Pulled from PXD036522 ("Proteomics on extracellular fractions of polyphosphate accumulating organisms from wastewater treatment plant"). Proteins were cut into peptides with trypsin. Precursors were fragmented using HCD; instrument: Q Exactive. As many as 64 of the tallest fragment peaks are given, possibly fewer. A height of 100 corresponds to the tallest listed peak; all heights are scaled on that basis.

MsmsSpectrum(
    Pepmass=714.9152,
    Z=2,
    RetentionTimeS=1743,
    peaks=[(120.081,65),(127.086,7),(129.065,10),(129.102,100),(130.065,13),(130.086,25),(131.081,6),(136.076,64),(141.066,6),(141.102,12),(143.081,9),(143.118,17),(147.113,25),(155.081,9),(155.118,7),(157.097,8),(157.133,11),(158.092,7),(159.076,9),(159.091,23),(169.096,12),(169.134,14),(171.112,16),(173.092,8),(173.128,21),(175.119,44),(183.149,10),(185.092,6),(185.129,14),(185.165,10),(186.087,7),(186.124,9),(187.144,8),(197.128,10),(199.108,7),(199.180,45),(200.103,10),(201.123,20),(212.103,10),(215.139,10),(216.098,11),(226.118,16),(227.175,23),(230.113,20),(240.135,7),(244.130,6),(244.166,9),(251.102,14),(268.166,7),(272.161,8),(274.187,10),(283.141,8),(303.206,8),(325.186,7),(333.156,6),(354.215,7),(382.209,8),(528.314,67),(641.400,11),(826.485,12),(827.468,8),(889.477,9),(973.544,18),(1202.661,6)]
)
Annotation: 129.102 -> y1-H2O | 528.314 -> y5 | 120.081 -> Imm-F | 199.180 -> a2 | 130.086 -> y1-NH3 | 147.113 -> y1 | 227.175 -> b2 | 973.544 -> y9 | 826.485 -> y8 | 641.400 -> y6 | 303.206 -> y3 | 382.209 -> internal PQGV | 283.141 -> internal PQG | 1202.661 -> y11 | 333.156 -> internal FNA
Putative peptide: ILTQFNAIPQGVK
Conf.: near certain, 99%
Modifications: none
Chemical formula: C66H109N17O18
Monoisotopic mass: 1427.8136 Da
Mass error: +1.5 ppm
Matched intensity: 42%
Backbone bonds with an ion: 7 of 12
Precursor neutral mass: 1427.816 Da
Residues the ladder does not order: T3-Q4, N6-A7, P9-Q10, G11-V12